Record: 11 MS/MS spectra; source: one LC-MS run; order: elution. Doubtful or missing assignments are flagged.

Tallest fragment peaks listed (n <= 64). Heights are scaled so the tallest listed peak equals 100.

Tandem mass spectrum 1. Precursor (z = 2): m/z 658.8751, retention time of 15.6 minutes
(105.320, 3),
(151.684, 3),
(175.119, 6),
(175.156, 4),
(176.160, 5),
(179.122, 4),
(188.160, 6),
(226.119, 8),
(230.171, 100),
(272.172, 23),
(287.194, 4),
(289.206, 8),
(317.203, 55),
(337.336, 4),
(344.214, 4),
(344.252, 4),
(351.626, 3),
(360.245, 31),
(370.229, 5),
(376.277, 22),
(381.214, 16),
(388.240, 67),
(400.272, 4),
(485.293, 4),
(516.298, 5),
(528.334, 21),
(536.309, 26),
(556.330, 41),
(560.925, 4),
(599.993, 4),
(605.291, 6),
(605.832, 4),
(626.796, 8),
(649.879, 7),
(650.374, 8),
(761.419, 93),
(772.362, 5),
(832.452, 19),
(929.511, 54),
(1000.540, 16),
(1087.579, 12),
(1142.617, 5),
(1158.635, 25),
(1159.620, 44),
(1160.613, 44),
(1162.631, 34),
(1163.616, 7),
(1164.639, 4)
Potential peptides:
1. [+229.1629]-SAPAPQC[+57.0215]K[+229.1629]	secure
Peaks accounted for:
| m/z | ion |
|---|---|
| 376.277 | y1 |
| 536.309 | y2 |
| 761.419 | y4 |
| 381.214 | y4++ |
| 832.452 | y5 |
| 929.511 | y6 |
| 1000.540 | y7 |
| 317.203 | b1 |
| 388.240 | b2 |
| 485.293 | b3 |
| 556.330 | b4 |
| 370.229 | b2-H2O |
| 289.206 | a1 |
| 360.245 | a2 |
| 528.334 | a4 |
| 226.119 | PQ internal |
| 230.171 | intact tag |

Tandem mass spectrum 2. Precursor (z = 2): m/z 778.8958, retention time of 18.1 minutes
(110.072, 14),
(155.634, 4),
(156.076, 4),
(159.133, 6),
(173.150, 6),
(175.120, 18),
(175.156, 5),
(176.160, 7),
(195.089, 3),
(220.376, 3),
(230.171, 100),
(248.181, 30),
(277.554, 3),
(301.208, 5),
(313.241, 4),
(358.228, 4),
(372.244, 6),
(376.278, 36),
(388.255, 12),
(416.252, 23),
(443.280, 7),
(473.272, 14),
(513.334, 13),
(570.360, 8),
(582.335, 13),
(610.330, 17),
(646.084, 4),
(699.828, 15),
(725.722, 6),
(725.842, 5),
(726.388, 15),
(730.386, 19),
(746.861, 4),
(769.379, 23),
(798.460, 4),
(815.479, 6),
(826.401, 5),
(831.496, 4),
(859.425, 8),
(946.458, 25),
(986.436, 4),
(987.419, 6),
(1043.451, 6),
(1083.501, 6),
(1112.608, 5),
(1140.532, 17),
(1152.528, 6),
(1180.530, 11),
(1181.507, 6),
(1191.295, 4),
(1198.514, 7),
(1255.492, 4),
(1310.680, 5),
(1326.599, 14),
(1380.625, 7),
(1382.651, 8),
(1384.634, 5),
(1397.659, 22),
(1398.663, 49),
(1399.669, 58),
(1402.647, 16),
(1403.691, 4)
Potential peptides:
1. [+229.1629]-WGHSEC[+57.0215]GHK[+229.1629] picked at isotope +1	secure
Peaks accounted for:
| m/z | ion |
|---|---|
| 376.278 | y1 |
| 513.334 | y2 |
| 570.360 | y3 |
| 730.386 | y4 |
| 859.425 | y5 |
| 946.458 | y6 |
| 1083.501 | y7 |
| 1140.532 | y8 |
| 416.252 | b1 |
| 473.272 | b2 |
| 610.330 | b3 |
| 826.401 | b5 |
| 986.436 | b6 |
| 1043.451 | b7 |
| 1180.530 | b8 |
| 388.255 | a1 |
| 582.335 | a3 |
| 769.379 | prec-H2O++ |
| 110.072 | immonium H |
| 230.171 | intact tag |

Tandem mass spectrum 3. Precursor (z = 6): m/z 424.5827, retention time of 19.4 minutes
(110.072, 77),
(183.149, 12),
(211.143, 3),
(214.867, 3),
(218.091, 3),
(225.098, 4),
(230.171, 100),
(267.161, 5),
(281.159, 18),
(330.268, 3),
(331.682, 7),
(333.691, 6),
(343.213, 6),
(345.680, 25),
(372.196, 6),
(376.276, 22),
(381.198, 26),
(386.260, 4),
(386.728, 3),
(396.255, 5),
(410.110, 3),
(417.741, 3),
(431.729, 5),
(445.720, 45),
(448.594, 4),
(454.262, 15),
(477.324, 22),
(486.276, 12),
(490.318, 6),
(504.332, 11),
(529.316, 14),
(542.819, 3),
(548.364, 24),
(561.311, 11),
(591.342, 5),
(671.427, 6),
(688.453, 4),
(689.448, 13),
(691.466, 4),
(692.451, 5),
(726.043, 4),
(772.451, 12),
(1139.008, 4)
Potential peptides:
1. [+229.1629]-GHHEAEIK[+229.1629]PLAQSHATK[+229.1629] picked at isotope +1	favoured
2. [+229.1629]-GHHEAELK[+229.1629]PLAQSHATK[+229.1629] picked at isotope +1	outside chance
Leucine and isoleucine cannot be told apart here.
Peaks accounted for (top candidate):
| m/z | ion |
|---|---|
| 376.276 | y1 |
| 477.324 | y2 |
| 548.364 | y3 |
| 343.213 | y4++ |
| 772.451 | y5 |
| 386.728 | y5++ |
| 486.276 | y7++ |
| 542.819 | y8++ |
| 591.342 | y9++ |
| 561.311 | b3 |
| 281.159 | b3++ |
| 345.680 | b4++ |
| 381.198 | b5++ |
| 445.720 | b6++ |
| 454.262 | b8+++ |
| 372.196 | b5-H2O++ |
| 396.255 | a2 |
| 183.149 | PL-CO internal |
| 211.143 | PL internal |
| 225.098 | SH internal |
| 671.427 | AEIK[+229.1629] internal |
| 110.072 | immonium H |
| 230.171 | intact tag |

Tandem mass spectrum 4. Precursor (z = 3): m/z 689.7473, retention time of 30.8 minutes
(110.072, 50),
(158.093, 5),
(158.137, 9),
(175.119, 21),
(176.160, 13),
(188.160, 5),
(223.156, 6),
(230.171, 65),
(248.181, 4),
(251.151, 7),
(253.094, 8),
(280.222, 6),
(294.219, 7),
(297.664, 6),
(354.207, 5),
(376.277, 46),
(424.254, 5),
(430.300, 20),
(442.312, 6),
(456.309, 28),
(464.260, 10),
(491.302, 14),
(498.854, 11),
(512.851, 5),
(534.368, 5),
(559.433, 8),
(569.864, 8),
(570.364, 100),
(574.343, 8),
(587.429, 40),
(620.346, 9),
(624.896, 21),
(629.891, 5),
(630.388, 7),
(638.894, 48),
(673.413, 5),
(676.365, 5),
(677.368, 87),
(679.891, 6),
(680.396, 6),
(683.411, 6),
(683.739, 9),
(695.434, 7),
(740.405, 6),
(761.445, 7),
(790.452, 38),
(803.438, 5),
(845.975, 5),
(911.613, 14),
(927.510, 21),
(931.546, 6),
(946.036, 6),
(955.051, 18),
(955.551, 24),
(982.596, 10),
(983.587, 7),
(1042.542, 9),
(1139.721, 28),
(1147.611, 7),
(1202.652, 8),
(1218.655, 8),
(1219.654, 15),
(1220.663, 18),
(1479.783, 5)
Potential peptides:
1. [+229.1629]-K[+229.1629]PLNIDHLGEDK[+229.1629] picked at isotope +1	secure
Peaks accounted for:
| m/z | ion |
|---|---|
| 376.277 | y1 |
| 491.302 | y2 |
| 620.346 | y3 |
| 677.368 | y4 |
| 790.452 | y5 |
| 927.510 | y6 |
| 464.260 | y6++ |
| 1042.542 | y7 |
| 740.405 | y11++ |
| 587.429 | b1 |
| 294.219 | b1++ |
| 911.613 | b4 |
| 456.309 | b4++ |
| 512.851 | b5++ |
| 1139.721 | b6 |
| 570.364 | b6++ |
| 638.894 | b7++ |
| 695.434 | b8++ |
| 845.975 | b11++ |
| 629.891 | b7-H2O++ |
| 630.388 | b7-NH3++ |
| 559.433 | a1 |
| 683.411 | prec-H2O+++ |
| 683.739 | prec-NH3+++ |
| 223.156 | HL-CO internal |
| 251.151 | HL internal |
| 253.094 | DH internal |
| 110.072 | immonium H |
| 230.171 | intact tag |

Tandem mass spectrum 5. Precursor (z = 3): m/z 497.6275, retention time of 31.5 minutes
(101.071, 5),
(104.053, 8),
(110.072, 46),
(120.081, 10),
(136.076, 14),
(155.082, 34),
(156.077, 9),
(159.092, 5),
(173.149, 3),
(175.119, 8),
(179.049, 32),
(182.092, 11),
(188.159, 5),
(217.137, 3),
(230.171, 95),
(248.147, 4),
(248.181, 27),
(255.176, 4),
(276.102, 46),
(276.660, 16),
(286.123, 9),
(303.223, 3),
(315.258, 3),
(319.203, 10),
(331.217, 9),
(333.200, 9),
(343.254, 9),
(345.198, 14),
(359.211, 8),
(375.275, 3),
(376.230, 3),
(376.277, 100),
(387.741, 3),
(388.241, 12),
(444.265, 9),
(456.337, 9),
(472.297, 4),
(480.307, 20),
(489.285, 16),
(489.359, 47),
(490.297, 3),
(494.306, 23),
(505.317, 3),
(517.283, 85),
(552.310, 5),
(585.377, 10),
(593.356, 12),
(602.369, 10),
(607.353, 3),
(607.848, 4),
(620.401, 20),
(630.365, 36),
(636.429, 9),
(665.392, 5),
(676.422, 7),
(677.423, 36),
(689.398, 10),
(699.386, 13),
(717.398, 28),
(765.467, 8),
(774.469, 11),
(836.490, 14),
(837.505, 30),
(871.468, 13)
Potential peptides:
1. [+229.1629]-TGEISPGMIK[+229.1629]	secure
Peaks accounted for:
| m/z | ion |
|---|---|
| 376.277 | y1 |
| 489.359 | y2 |
| 620.401 | y3 |
| 677.423 | y4 |
| 774.469 | y5 |
| 387.741 | y5++ |
| 552.310 | y8++ |
| 331.217 | b1 |
| 388.241 | b2 |
| 517.283 | b3 |
| 630.365 | b4 |
| 717.398 | b5 |
| 871.468 | b7 |
| 699.386 | b5-H2O |
| 303.223 | a1 |
| 489.285 | a3 |
| 602.369 | a4 |
| 689.398 | a5 |
| 155.082 | PG internal |
| 286.123 | PGM internal |
| 104.053 | immonium M |
| 230.171 | intact tag |

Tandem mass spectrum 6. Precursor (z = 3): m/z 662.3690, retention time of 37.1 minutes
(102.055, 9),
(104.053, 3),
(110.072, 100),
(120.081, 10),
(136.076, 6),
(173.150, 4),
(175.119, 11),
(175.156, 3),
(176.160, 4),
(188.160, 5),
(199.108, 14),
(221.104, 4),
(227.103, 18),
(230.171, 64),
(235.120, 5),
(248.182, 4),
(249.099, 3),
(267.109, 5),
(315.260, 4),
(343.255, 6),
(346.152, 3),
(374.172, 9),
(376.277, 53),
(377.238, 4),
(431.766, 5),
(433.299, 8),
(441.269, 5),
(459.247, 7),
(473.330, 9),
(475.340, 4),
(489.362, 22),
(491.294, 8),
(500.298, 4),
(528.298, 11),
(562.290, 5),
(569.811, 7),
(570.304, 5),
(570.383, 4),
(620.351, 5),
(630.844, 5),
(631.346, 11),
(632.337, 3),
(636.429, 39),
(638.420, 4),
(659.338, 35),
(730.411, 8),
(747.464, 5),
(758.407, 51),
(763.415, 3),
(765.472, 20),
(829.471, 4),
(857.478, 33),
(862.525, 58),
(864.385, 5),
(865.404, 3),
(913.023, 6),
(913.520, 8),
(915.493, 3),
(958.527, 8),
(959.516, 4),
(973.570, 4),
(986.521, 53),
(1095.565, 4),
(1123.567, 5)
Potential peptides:
1. [+229.1629]-PNSMVVEHPEFLK[+229.1629]	secure
Peaks accounted for:
| m/z | ion |
|---|---|
| 376.277 | y1 |
| 489.362 | y2 |
| 636.429 | y3 |
| 765.472 | y4 |
| 862.525 | y5 |
| 431.766 | y5++ |
| 500.298 | y6++ |
| 441.269 | b2 |
| 528.298 | b3 |
| 659.338 | b4 |
| 758.407 | b5 |
| 857.478 | b6 |
| 986.521 | b7 |
| 562.290 | b8++ |
| 747.464 | y4-H2O |
| 491.294 | y6-H2O++ |
| 631.346 | a4 |
| 730.411 | a5 |
| 958.527 | a7 |
| 199.108 | PE-CO internal |
| 227.103 | PE internal |
| 235.120 | HP internal |
| 249.099 | EH-H2O internal |
| 267.109 | EH internal |
| 374.172 | PEF internal |
| 102.055 | immonium E |
| 104.053 | immonium M |
| 110.072 | immonium H |
| 120.081 | immonium F |
| 230.171 | intact tag |

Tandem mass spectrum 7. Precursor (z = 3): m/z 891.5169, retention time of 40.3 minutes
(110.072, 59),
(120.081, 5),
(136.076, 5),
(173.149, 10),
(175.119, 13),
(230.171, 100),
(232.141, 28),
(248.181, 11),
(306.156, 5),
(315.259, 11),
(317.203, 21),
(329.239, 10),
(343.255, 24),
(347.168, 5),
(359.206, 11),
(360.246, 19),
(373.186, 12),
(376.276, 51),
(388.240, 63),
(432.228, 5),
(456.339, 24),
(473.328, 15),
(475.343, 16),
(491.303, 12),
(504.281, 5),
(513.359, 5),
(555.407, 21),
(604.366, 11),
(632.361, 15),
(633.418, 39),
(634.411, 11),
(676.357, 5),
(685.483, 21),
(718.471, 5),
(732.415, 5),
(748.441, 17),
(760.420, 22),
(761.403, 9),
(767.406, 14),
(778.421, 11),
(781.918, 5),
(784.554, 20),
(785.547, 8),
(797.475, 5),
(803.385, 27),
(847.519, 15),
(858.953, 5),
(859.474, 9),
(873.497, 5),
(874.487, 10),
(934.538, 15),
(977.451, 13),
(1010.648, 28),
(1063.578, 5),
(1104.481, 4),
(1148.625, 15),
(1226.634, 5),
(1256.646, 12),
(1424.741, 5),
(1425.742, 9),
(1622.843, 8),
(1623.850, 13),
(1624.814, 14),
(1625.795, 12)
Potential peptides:
1. [+229.1629]-VLAVNAAGESDPAHVPEPVLVK[+229.1629] picked at isotope +2	uncertain
2. [+229.1629]-VLAVN[+0.9840]AAGESDPAHVPEPVLVK[+229.1629] picked at isotope +1	outside chance
3. [+229.1629]-LLFSM[+15.9949]LRGESGIWPRHAVK[+229.1629] picked at isotope +1	outside chance
Peaks accounted for (top candidate):
| m/z | ion |
|---|---|
| 376.276 | y1 |
| 475.343 | y2 |
| 784.554 | y5 |
| 1010.648 | y7 |
| 873.497 | y14++ |
| 329.239 | b1 |
| 513.359 | b3 |
| 1256.646 | b11 |
| 1424.741 | b13 |
| 306.156 | PAH internal |
| 110.072 | immonium H |
| 230.171 | intact tag |
| 1425.742 | b13 isotope |

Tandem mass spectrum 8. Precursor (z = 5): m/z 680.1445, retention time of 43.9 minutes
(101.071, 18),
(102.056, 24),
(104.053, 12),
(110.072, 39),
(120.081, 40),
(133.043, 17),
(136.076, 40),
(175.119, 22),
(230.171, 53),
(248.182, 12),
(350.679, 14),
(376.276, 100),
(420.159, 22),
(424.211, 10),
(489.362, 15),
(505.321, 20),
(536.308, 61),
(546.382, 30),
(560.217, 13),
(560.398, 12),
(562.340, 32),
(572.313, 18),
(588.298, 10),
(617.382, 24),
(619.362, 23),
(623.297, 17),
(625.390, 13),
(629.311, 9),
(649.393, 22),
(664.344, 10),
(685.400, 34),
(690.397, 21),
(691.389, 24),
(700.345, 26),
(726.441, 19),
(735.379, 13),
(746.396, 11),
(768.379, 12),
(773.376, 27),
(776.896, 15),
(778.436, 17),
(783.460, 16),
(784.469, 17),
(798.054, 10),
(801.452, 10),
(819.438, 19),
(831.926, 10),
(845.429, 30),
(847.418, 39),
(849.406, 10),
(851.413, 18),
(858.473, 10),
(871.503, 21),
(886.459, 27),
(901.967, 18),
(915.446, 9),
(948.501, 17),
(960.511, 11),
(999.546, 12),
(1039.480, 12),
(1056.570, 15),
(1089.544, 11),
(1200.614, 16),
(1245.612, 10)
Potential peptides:
1. [+229.1629]-QNYLAEHC[+57.0215]PPLHIPGSMSEVQELC[+57.0215]K[+229.1629] picked at isotope +1	favoured
2. [+229.1629]-QNYLAEHC[+57.0215]PPLHIPGSMSEVQ[+0.9840]ELC[+57.0215]K[+229.1629]	outside chance
Either deamidation, or the instrument picked a heavier isotope.
Peaks accounted for (top candidate):
| m/z | ion |
|---|---|
| 376.276 | y1 |
| 536.308 | y2 |
| 649.393 | y3 |
| 778.436 | y4 |
| 948.501 | b6 |
| 623.297 | b8++ |
| 776.896 | b11++ |
| 845.429 | b12++ |
| 901.967 | b13++ |
| 801.452 | b5-H2O |
| 768.379 | b11-NH3++ |
| 101.071 | immonium Q |
| 102.056 | immonium E |
| 104.053 | immonium M |
| 110.072 | immonium H |
| 133.043 | immonium C(cam) |
| 136.076 | immonium Y |
| 230.171 | intact tag |

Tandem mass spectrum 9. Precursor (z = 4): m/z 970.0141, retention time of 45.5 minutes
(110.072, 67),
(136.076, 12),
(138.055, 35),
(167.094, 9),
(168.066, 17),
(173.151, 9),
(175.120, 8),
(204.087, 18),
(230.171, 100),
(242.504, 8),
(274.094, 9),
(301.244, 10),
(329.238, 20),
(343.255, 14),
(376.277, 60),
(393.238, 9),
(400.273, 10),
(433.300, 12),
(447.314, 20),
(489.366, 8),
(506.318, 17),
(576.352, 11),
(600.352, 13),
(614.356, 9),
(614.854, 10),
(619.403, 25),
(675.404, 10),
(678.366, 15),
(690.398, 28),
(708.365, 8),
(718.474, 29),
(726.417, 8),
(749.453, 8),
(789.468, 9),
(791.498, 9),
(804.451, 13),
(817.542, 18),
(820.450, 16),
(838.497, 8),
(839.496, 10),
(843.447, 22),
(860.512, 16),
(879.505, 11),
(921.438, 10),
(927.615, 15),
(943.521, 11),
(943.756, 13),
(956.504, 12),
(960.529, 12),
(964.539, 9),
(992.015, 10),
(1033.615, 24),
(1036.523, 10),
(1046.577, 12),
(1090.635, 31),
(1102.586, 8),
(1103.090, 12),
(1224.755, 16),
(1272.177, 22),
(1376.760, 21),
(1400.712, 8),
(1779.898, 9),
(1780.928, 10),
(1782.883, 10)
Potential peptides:
1. [+229.1629]-YLIVVTDGHP[+15.9949]LEGYK[+229.1629]EPC[+57.0215]GGLEDAVNEAK[+229.1629]	favoured
2. [+229.1629]-YLIVVTDGHPLEGYK[+229.1629]EP[+15.9949]C[+57.0215]GGLEDAVNEAK[+229.1629]	outside chance
The site of the modification is ambiguous.
Peaks accounted for (top candidate):
| m/z | ion |
|---|---|
| 376.277 | y1 |
| 447.314 | y2 |
| 576.352 | y3 |
| 690.398 | y4 |
| 789.468 | y5 |
| 860.512 | y6 |
| 393.238 | b1 |
| 506.318 | b2 |
| 619.403 | b3 |
| 718.474 | b4 |
| 817.542 | b5 |
| 1033.615 | b7 |
| 1090.635 | b8 |
| 614.356 | b9++ |
| 820.450 | b13++ |
| 110.072 | immonium H |
| 136.076 | immonium Y |
| 230.171 | intact tag |
| 614.854 | b9++ isotope |

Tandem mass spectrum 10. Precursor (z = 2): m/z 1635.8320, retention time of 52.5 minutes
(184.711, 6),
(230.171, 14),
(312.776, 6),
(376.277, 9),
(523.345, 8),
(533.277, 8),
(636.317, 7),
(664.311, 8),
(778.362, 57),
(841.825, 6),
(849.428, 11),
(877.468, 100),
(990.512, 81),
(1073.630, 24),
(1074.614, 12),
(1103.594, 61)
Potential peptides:
1. [+229.1629]-SSEMNVLIPTEGGDFNEFPVPEQFK[+229.1629] picked at isotope +1	probable
Peaks accounted for:
| m/z | ion |
|---|---|
| 376.277 | y1 |
| 523.345 | y2 |
| 1073.630 | y7 |
| 533.277 | b3 |
| 664.311 | b4 |
| 778.362 | b5 |
| 990.512 | b7 |
| 1103.594 | b8 |
| 230.171 | intact tag |

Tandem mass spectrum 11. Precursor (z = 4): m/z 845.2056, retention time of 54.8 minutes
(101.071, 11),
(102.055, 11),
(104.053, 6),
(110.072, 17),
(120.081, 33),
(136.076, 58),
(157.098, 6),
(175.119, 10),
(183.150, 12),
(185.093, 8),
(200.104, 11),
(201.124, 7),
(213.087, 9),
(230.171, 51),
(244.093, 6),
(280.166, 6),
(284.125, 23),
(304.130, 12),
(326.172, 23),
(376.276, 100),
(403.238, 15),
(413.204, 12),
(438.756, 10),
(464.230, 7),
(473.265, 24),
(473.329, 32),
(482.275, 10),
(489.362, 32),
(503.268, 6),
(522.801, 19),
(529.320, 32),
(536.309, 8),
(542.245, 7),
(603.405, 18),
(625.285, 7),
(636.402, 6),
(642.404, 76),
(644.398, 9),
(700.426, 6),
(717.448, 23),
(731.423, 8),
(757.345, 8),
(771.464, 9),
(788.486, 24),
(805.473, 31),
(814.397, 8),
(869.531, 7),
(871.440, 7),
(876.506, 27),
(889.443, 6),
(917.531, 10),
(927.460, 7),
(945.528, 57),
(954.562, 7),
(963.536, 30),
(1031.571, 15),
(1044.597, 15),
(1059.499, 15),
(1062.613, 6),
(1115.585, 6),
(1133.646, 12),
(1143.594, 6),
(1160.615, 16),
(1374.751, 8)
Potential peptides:
1. [+229.1629]-AVEIYASVAQLSPLDSETLENEANNIK[+229.1629] picked at isotope +1	secure
Peaks accounted for:
| m/z | ion |
|---|---|
| 376.276 | y1 |
| 489.362 | y2 |
| 603.405 | y3 |
| 717.448 | y4 |
| 788.486 | y5 |
| 917.531 | y6 |
| 1031.571 | y7 |
| 1160.615 | y8 |
| 1374.751 | y10 |
| 529.320 | b3 |
| 642.404 | b4 |
| 805.473 | b5 |
| 876.506 | b6 |
| 963.536 | b7 |
| 1062.613 | b8 |
| 1133.646 | b9 |
| 700.426 | y4-NH3 |
| 771.464 | y5-NH3 |
| 1143.594 | y8-NH3 |
| 945.528 | b7-H2O |
| 1044.597 | b8-H2O |
| 157.098 | SP-CO internal |
| 185.093 | SP internal |
| 200.104 | AQ internal |
| 201.124 | LS internal |
| 244.093 | EN internal |
| 326.172 | PLD internal |
| 413.204 | SPLD internal |
| 542.245 | PLDSE internal |
| 101.071 | immonium Q |
| 102.055 | immonium E |
| 136.076 | immonium Y |
| 230.171 | intact tag |

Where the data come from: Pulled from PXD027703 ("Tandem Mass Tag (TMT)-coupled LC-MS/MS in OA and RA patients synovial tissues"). Species sampled: Homo sapiens. Recorded for this sample: run type: fraction series; material: synovial tissue; mixed groups: rheumatoid arthritis pools and osteoarthritis pools; extract: high pH reversed-phase peptide fraction. For digestion, trypsin was used. Fragmentation: HCD; instrument: Q Exactive.